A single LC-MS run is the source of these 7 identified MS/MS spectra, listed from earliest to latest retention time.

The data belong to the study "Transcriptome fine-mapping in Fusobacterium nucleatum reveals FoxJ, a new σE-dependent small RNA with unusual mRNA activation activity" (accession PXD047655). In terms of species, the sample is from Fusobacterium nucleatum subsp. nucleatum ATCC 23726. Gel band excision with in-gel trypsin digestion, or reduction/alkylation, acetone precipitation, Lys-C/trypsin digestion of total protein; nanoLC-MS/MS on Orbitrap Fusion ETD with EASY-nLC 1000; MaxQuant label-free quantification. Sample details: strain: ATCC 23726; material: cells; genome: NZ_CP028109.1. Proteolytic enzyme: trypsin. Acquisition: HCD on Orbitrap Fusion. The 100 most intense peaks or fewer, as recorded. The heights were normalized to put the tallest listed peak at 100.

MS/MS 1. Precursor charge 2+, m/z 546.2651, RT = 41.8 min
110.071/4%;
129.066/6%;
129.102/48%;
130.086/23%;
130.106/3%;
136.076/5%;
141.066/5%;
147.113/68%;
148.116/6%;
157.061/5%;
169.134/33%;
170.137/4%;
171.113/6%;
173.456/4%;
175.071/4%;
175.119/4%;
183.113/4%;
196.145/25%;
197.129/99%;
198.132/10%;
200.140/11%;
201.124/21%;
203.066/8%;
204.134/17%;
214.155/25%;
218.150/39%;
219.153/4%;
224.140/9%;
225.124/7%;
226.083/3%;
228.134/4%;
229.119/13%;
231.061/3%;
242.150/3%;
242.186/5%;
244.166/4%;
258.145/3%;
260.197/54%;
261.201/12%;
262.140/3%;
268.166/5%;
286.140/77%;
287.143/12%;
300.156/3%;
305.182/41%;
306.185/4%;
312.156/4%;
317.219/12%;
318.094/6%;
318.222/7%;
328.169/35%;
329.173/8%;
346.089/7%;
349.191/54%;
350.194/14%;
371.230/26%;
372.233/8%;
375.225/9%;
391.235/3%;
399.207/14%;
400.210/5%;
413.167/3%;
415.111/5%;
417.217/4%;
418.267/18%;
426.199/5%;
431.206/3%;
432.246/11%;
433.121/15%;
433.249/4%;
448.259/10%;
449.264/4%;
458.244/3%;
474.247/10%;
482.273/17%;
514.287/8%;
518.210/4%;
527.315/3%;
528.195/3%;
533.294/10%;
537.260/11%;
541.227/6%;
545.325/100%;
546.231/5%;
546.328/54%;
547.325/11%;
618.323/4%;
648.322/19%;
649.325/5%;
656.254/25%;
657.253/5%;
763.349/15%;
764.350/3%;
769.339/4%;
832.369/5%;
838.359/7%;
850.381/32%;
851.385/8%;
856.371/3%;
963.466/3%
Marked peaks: y1 +K = 147.113, y2 +A = 218.150, y3 +S = 305.182, y4 +I = 418.267, y5 +D = 533.294, y6 +D = 648.322, y7 +D = 763.349, y8 +S = 850.381, y9 +L = 963.466, b2 +QL = 242.150, y1-H2O = 129.102, y1-NH3 = 130.086, y2-H2O = 200.140, y2-NH3 = 201.124, y5-H2O^2+ = 258.145, y8-H2O = 832.369, b2-H2O = 224.140, b2-NH3 = 225.124, b3-NH3 = 312.156, b4-H2O = 426.199, b5-H2O = 541.227, b6-H2O = 656.254, b7-H2O = 769.339, b8-H2O = 856.371, a2 = 214.155, p-H2O^2+ = 537.260, int(SDD) = 318.094, int(DDD) = 346.089, int(SDDD) = 433.121, y1-H2O 13C = 130.106, y1 13C = 148.116, y2 13C = 219.153, y3 13C = 306.185, y6 13C = 649.325, b6-H2O 13C = 657.253, y7 13C = 764.350, y8 13C = 851.385
Top hit: QLSDDDISAK (confidence 99%)
Molecular formula: C44H74N12O20 | Cleavages seen: 9 of 9 | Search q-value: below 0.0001 | Taxon: Fusobacterium nucleatum

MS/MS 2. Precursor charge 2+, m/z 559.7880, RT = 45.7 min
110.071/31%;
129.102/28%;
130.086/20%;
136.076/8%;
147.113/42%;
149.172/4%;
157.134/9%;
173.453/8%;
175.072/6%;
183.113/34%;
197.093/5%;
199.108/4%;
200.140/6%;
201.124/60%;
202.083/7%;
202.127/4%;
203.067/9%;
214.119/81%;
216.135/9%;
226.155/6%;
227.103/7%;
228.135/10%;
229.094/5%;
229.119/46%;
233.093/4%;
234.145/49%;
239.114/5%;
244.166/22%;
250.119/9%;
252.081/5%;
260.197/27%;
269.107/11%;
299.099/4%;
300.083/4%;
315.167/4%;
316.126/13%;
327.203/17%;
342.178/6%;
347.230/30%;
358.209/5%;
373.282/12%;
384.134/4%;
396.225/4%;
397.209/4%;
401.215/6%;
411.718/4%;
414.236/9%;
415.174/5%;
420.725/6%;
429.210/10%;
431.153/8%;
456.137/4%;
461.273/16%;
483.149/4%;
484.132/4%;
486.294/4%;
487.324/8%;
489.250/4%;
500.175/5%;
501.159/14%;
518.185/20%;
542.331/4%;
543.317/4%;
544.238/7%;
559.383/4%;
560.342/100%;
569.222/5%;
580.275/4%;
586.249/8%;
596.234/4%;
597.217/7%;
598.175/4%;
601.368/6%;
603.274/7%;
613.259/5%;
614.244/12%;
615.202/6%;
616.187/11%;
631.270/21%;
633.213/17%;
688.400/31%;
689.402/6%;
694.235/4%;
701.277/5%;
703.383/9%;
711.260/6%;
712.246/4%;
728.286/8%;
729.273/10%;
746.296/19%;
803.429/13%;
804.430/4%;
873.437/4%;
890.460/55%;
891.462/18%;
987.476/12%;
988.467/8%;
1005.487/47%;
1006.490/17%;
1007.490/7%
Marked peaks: y1 +K = 147.113, y2 +I = 260.197, y3 +I = 373.282, y4 +N = 487.324, y5 +N = 601.368, y6 +S = 688.400, y7 +D = 803.429, y8 +S = 890.460, y9 +D = 1005.487, b2 +ID = 229.119, b7 = 746.296, y1-H2O = 129.102, y1-NH3 = 130.086, y8-NH3 = 873.437, y9-H2O = 987.476, y9-NH3 = 988.467, b6-H2O = 614.244, b7-H2O = 728.286, b7-NH3 = 729.273, a2 = 201.124, int(SNN) = 316.126, int(NNI) = 342.178, int(SNNI) = 429.210, int(DSNN) = 431.153, a2 13C = 202.127, y6 13C = 689.402, y7 13C = 804.430, y8 13C = 891.462, y9 13C = 1006.490, y9 13C2 = 1007.490
Top hit: IDSDSNNIIK (confidence 99%)
Molecular formula: C46H79N13O19 | Cleavages seen: 9 of 9 | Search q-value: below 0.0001 | Taxon: Fusobacterium nucleatum
Likely co-fragmented peptide: NYHTLMNPK/2 at m/z 559.28, with y2 = 244.166, y3 = 358.209, b3 = 415.174, y4 = 489.250, y6 = 703.383

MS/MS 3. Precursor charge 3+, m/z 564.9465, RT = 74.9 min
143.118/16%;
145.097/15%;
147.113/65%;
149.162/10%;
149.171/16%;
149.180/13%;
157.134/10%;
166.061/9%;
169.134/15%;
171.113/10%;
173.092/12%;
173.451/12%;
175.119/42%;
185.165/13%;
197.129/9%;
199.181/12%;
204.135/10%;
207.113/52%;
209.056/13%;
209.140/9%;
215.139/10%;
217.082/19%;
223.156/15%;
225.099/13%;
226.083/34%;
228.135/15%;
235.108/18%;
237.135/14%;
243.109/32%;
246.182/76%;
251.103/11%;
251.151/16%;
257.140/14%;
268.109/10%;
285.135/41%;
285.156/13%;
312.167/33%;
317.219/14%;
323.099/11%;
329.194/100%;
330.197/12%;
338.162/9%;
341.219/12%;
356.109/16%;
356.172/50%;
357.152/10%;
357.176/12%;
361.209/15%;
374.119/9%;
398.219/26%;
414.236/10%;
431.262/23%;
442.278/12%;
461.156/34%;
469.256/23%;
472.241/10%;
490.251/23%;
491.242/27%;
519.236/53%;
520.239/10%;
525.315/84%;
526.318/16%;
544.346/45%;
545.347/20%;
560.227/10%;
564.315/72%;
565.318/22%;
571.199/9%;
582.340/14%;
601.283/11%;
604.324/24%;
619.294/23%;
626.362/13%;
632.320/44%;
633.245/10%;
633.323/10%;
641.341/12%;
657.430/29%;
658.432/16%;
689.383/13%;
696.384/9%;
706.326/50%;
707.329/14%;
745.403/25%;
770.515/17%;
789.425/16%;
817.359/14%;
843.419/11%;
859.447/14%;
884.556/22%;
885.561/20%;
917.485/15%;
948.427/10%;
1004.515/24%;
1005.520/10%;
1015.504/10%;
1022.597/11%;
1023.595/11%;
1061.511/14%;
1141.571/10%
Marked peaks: y1 +K = 147.113, y2 +V = 246.182, y3 +D = 361.209, y4 +E = 490.251, y5 +E = 619.294, y6 +S = 706.326, y8 +NQ = 948.427, y9 +L = 1061.511, b2 +YA = 235.108, b4 +FH = 519.236, b5 +I = 632.320, b6 +L = 745.403, b7 +N = 859.447, y4-H2O = 472.241, y5-H2O = 601.283, y7-NH3 = 817.359, a2 = 207.113, a4 = 491.242, a5 = 604.324, int(ILN) = 341.219, int(EED-H2O) = 356.109, int(AFH) = 356.172, int(EED) = 374.119, int(FHI) = 398.219, int(AFHI) = 469.256, int(AFH) 13C = 357.176, b4 13C = 520.239, b5 13C = 633.323, y6 13C = 707.329
Top hit: YAFHILNQSEEDVK (confidence 99%)
Molecular formula: C76H113N19O25 | Cleavages seen: 11 of 13 | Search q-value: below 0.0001 | Taxon: Fusobacterium nucleatum

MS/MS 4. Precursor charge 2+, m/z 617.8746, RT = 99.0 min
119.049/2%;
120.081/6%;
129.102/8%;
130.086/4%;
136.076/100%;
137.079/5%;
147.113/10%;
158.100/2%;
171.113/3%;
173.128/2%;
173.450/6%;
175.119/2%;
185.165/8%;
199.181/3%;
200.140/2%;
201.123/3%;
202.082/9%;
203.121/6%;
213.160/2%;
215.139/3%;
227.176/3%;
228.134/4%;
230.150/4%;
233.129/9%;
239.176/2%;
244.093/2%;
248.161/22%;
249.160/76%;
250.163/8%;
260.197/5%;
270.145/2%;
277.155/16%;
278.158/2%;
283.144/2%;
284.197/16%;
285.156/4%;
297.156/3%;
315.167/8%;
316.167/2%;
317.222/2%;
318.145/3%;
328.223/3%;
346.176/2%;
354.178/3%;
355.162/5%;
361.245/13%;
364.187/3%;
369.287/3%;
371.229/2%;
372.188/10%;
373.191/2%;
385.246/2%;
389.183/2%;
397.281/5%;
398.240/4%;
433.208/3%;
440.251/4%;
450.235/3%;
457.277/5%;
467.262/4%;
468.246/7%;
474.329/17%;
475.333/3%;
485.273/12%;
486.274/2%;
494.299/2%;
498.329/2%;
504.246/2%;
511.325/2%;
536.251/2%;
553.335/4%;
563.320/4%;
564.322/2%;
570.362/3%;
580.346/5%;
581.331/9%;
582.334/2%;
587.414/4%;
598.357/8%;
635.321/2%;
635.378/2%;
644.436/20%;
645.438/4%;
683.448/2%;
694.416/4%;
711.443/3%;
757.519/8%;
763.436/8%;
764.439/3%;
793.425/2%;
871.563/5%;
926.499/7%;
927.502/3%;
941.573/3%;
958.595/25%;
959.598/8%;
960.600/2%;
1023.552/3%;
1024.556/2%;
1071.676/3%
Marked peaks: y1 +K = 147.113, y2 +T = 248.161, y3 +I = 361.245, y4 +L = 474.329, y5 +I = 587.414, y6 +G = 644.436, y7 +L = 757.519, y8 +N = 871.563, y9 +S = 958.595, y10 +L = 1071.676, b2 +YL = 277.155, b3 +S = 364.187, y1-H2O = 129.102, y1-NH3 = 130.086, y2-H2O = 230.150, y9-NH3 = 941.573, b3-H2O = 346.176, a2 = 249.160, int(LG) = 171.113, int(LS-CO) = 173.128, int(IL-CO) = 199.181, int(NL-CO) = 200.140, int(LS) = 201.123, int(SN) = 202.082, int(IT) = 215.139, int(IL) = 227.176, int(NL) = 228.134, int(LGI) = 284.197, int(NLG) = 285.156, int(LSN-H2O) = 297.156, int(LSN) = 315.167, int(LIT) = 328.223, int(SNLG) = 372.188, int(LGIL) = 397.281, int(NLGI) = 398.240, imm Y = 136.076, imm Y 13C = 137.079, a2 13C = 250.163, b2 13C = 278.158, int(LSN) 13C = 316.167, int(SNLG) 13C = 373.191, y4 13C = 475.333, y6 13C = 645.438, y9 13C = 959.598, y9 13C2 = 960.600
Top hit: YLSNLGILITK (confidence 98%)
Molecular formula: C58H99N13O16 | Cleavages seen: 10 of 10 | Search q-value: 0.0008 | Taxon: Fusobacterium nucleatum

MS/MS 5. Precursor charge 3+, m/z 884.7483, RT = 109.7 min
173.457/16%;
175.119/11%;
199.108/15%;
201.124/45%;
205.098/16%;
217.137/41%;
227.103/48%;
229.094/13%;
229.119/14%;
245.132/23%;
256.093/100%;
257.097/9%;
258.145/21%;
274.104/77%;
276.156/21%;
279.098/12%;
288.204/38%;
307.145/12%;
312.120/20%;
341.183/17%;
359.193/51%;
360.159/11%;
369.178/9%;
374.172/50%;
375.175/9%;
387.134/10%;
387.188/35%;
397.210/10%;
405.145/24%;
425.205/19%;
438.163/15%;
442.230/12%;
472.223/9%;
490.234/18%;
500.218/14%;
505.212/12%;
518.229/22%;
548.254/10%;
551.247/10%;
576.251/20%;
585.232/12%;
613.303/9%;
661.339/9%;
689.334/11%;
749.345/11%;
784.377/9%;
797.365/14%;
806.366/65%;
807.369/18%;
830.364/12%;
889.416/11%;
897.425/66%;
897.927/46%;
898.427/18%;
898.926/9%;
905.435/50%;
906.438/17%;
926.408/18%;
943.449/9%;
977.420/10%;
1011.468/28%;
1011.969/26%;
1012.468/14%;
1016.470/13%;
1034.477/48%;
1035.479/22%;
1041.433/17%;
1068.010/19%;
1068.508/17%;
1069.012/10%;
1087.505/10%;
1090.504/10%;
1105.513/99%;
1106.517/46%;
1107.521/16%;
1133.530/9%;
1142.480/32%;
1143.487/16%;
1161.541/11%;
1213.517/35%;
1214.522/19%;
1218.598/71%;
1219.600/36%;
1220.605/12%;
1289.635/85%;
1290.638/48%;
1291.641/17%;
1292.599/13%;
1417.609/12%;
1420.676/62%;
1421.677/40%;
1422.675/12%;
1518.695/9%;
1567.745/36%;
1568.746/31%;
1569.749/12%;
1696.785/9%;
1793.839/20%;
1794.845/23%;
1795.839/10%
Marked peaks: y2 +EK = 276.156, y6 = 749.345, y7 +G = 806.366, y8 +V = 905.435, y9 +E = 1034.477, y10 +A = 1105.513, y11 +L = 1218.598, y12 +A = 1289.635, y13 +M = 1420.676, y14 +F = 1567.745, y14^2+ = 784.377, y15 +E = 1696.785, y16 +P = 1793.839, y16^2+ = 897.425, y19^2+ +GGN = 1011.468, y20^2+ +L = 1068.010, y21^2+ +M = 1133.530, b3 +GTD = 274.104, b4 +I = 387.188, b5 +M = 518.229, y2-H2O = 258.145, y9-H2O = 1016.470, y10-H2O = 1087.505, b3-H2O = 256.093, b4-H2O = 369.178, b5-H2O = 500.218, b6-H2O = 613.303, b14-NH3 = 1417.609, a4 = 359.193, a5 = 490.234, int(PE-CO) = 199.108, int(DI-CO) = 201.124, int(IM-CO) = 217.137, int(PE) = 227.103, int(GGN) = 229.094, int(DI) = 229.119, int(IM) = 245.132, int(DIM) = 360.159, int(PEF) = 374.172, int(PEFM) = 505.212, int(PEFMA) = 576.251, int(PEFMAL) = 689.334, b3-H2O 13C = 257.097, int(PEF) 13C = 375.175, y7 13C = 807.369, y16^2+ 13C = 897.927, y16^2+ 13C2 = 898.427, y16^2+ 13C3 = 898.926, y8 13C = 906.438, y19^2+ 13C = 1011.969, y19^2+ 13C2 = 1012.468, y9 13C = 1035.479, y20^2+ 13C = 1068.508, y20^2+ 13C2 = 1069.012, y10 13C = 1106.517, y10 13C2 = 1107.521, y11 13C = 1219.600, y11 13C2 = 1220.605, y12 13C = 1290.638, y12 13C2 = 1291.641, y13 13C = 1421.677, y13 13C2 = 1422.675, y14 13C = 1568.746, y14 13C2 = 1569.749, y16 13C = 1794.845, y16 13C2 = 1795.839
Top hit: GTDIMLGGNPEFMALAEVGSRDDEK (confidence 99%)
Molecular formula: C111H178N30O41S2 | Cleavages seen: 16 of 24 | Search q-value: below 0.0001 | Taxon: Fusobacterium nucleatum

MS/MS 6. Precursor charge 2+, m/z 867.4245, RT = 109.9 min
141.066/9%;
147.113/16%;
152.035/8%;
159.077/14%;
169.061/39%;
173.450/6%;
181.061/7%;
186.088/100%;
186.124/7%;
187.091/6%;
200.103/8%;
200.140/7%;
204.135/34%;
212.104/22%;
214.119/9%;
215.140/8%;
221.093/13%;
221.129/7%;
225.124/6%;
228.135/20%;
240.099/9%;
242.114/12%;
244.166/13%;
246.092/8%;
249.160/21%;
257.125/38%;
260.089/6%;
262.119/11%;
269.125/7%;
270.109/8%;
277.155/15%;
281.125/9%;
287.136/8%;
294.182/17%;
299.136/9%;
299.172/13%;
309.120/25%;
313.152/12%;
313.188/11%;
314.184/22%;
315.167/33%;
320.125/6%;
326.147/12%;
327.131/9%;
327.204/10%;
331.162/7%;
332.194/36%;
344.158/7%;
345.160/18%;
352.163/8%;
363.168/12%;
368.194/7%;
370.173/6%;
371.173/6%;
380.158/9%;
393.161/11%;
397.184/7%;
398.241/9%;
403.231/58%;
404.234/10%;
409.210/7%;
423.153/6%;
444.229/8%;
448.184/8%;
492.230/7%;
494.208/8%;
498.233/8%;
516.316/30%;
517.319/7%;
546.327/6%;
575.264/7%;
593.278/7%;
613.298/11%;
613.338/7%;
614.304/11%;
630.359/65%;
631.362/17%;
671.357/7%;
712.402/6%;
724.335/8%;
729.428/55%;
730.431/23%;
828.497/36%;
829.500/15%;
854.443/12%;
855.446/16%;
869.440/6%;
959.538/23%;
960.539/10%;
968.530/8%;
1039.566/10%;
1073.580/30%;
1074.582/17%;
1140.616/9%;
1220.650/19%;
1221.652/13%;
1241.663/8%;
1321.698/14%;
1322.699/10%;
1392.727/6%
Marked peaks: y1 +K = 147.113, y2 +F = 294.182, y3 +D = 409.210, y5 +GF = 613.298, y7 +LQ = 854.443, b2 +YG = 221.093, b4 +SD = 423.153, y2-NH3 = 277.155, y6-NH3 = 724.335
Top hit: YGSDATTAILQGFDFK (confidence 90%)
Molecular formula: C79H116N18O26 | Cleavages seen: 7 of 15 | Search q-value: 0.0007 | Taxon: Fusobacterium nucleatum

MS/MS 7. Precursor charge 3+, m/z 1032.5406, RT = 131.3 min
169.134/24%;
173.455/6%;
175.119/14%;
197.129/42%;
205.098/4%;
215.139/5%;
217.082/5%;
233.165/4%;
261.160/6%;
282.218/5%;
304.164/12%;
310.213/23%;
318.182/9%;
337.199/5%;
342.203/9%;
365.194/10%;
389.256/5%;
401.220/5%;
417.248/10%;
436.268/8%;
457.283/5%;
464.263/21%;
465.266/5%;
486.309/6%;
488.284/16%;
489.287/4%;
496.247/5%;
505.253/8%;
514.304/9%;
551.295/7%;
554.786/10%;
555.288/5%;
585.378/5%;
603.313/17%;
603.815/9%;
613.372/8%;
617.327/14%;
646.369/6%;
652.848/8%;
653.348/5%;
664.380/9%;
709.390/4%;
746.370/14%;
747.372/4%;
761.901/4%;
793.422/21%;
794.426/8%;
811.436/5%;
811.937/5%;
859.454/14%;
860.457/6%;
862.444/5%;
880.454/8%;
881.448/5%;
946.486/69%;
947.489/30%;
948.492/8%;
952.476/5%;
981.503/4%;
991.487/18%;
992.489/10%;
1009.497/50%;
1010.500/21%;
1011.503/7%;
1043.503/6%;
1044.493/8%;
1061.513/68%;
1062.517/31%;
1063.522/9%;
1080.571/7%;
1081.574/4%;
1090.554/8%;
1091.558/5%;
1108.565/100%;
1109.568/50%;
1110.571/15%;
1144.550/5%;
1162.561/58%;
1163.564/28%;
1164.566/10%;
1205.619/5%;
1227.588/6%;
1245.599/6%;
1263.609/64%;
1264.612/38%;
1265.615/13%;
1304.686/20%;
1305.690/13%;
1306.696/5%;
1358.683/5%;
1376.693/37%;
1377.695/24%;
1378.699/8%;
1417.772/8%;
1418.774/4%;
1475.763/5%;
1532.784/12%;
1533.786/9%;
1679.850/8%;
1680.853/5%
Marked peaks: y1 +R = 175.119, y2 +E = 304.164, y3 +I = 417.248, y4 +A = 488.284, y5 +E = 617.327, y6 +E = 746.370, y7 +I = 859.454, y8 +S = 946.486, b4 = 365.194, b5 +V = 464.263, b6 +S = 551.295, b7 +L = 664.380, b8 +E = 793.422, b9 +S = 880.454, b10 +E = 1009.497, b10^2+ = 505.253, b11 +V = 1108.565, b11^2+ = 554.786, b12 +P = 1205.619, b12^2+ = 603.313, b13 +V = 1304.686, b13^2+ = 652.848, b14 +I = 1417.772, b14^2+ = 709.390, b16^2+ +FG = 811.436, y9-NH3 = 1043.503, y10-NH3 = 1144.550, y11-NH3 = 1245.599, y12-NH3 = 1358.683, b7-H2O = 646.369, b9-H2O = 862.444, b10-H2O = 991.487, b10-H2O^2+ = 496.247, b11-H2O = 1090.554, a4 = 337.199, a5 = 436.268, a10 = 981.503, a11 = 1080.571, int(VP-CO) = 169.134, int(VP) = 197.129, int(FG) = 205.098, int(LT) = 215.139, int(ES) = 217.082, int(IF-CO) = 233.165, int(IF) = 261.160, int(PVI) = 310.213, int(IFG) = 318.182, int(PVIF) = 457.283, int(PVIFG) = 514.304, int(PVIFGV) = 613.372, b5 13C = 465.266, y4 13C = 489.287, b11^2+ 13C = 555.288, b12^2+ 13C = 603.815, b13^2+ 13C = 653.348, y6 13C = 747.372, b8 13C = 794.426, b16^2+ 13C = 811.937, y7 13C = 860.457, y8 13C = 947.489, y8 13C2 = 948.492, b10-H2O 13C = 992.489, b10 13C = 1010.500, b10 13C2 = 1011.503, a11 13C = 1081.574, b11-H2O 13C = 1091.558, b11 13C = 1109.568, b11 13C2 = 1110.571, b13 13C = 1305.690, b13 13C2 = 1306.696, b14 13C = 1418.774
Top hit: GVAHVSLESEVPVIFGVLTTNSIEEAIER (confidence 90%)
Molecular formula: C137H223N35O46 | Cleavages seen: 20 of 28 | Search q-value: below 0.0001 | Taxon: Fusobacterium nucleatum